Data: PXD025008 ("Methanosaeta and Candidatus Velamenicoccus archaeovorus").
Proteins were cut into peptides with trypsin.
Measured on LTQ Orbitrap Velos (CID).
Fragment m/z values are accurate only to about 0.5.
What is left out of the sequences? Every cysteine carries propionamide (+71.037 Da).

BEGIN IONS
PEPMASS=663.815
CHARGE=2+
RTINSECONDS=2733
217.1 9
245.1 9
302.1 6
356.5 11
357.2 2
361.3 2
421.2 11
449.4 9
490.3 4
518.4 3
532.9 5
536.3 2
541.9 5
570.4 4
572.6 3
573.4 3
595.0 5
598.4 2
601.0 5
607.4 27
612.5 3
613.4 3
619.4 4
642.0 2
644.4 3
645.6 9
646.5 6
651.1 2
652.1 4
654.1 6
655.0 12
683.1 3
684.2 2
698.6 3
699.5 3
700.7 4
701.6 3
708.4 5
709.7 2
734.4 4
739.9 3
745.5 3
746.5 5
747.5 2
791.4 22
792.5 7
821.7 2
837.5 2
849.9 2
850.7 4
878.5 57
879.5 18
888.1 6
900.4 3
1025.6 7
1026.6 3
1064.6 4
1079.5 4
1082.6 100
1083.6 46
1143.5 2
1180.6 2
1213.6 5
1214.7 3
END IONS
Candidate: IMGFSGDEEITK, probability 0.99
PTMs: none
Molecular formula: C57H91N13O21S
Monoisotopic mass: 1325.6173 Da
Intensity explained: 75%
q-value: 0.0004
Ions assigned: 217.1 [a_2], 245.1 [b_2], 302.1 [b_3], 361.3 [y_3], 421.2 [a_4], 449.4 [b_4], 490.3 [y_4], 518.4 [b_5-H2O], 536.3 [b_5], 541.9 [y_10++], 607.4 [y_11++], 619.4 [y_5], 655.0 [p-H2O++], 708.4 [b_7], 734.4 [y_6], 791.4 [y_7], 792.5 [y_7 13C], 837.5 [b_8], 878.5 [y_8], 879.5 [y_8 13C], 1025.6 [y_9], 1026.6 [y_9 13C], 1064.6 [y_10-H2O], 1079.5 [b_10], 1082.6 [y_10], 1083.6 [y_10 13C], 1180.6 [b_11], 1213.6 [y_11], 1214.7 [y_11 13C]